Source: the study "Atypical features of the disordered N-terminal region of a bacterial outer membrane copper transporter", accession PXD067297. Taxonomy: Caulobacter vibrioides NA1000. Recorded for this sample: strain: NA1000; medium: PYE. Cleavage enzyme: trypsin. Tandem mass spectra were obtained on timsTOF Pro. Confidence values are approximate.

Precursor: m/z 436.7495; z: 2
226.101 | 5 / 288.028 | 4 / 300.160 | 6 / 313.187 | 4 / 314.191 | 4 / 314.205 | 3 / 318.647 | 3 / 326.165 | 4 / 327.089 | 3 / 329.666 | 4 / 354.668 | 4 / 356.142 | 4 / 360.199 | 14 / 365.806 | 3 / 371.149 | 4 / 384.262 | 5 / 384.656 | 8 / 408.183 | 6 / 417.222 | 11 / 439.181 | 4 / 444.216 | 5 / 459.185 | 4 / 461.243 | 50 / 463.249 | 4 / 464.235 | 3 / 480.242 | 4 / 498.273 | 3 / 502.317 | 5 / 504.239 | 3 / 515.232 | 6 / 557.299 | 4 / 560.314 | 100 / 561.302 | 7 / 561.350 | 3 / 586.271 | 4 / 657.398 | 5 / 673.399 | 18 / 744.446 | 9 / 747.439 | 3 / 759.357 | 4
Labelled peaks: y4 = 360.199 | y5 = 461.243 | y6 = 560.314 | y7 = 673.399 | b4 = 313.187 | y5-NH3 = 444.216 | internal-LVT = 314.205
Sequence: GAALVTGAGR
P(correct): 99%
PTMs: none
Molecular formula: C36H65N13O12
Calculated mass: 871.4876 Da
Matched intensity: 56%
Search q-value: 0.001
Source protein: SDR pteridine reductase (CCNA_00422, A0A0H3C5D6)
Protein positions: 5-14
Taxon: Caulobacter vibrioides
Observed mass: 871.484 Da